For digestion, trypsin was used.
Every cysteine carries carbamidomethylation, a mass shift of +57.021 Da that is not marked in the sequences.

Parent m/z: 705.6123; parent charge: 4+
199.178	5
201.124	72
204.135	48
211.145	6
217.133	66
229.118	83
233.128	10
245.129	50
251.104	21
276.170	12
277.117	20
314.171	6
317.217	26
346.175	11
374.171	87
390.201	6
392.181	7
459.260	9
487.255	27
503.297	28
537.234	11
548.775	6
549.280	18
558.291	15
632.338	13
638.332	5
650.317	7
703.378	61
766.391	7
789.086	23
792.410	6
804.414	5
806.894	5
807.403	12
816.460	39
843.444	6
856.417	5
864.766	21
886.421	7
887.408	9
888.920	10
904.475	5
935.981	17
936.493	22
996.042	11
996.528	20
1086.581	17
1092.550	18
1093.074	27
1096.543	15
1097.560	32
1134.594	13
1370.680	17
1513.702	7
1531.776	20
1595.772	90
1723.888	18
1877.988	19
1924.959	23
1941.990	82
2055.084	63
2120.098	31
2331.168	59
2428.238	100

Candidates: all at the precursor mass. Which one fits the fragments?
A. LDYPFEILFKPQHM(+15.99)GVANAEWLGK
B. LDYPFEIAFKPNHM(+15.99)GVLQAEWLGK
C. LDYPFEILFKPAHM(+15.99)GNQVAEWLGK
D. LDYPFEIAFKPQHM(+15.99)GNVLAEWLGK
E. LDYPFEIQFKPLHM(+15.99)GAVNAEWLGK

D, i.e. LDYPFEIAFKPQHM(+15.99)GNVLAEWLGK.

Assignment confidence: 0.99
Peak labels: 201.12 a2, 204.14 y2, 217.13 int(PF-CO), 229.12 b2, 245.13 int(PF), 276.17 int(FK), 277.12 int(FE), 314.17 int(EIA), 317.22 y3, 374.17 b3-H2O, 390.20 int(FEI), 392.18 b3, 487.26 int(PFEI), 503.30 y4, 537.23 int(YPFE), 558.29 int(PFEIA), 632.34 y5, 703.38 y6, 816.46 y7, 887.41 b15-NH3++, 935.98 y16++, 1086.58 y10, 1092.55 y19++, 1096.54 b9, 1370.68 y12, 1595.77 y14, 1723.89 y15, 1877.99 y17-CH4SO, 1924.96 y17-NH3, 1941.99 y17, 2055.08 y18, 2331.17 y20, 2428.24 y21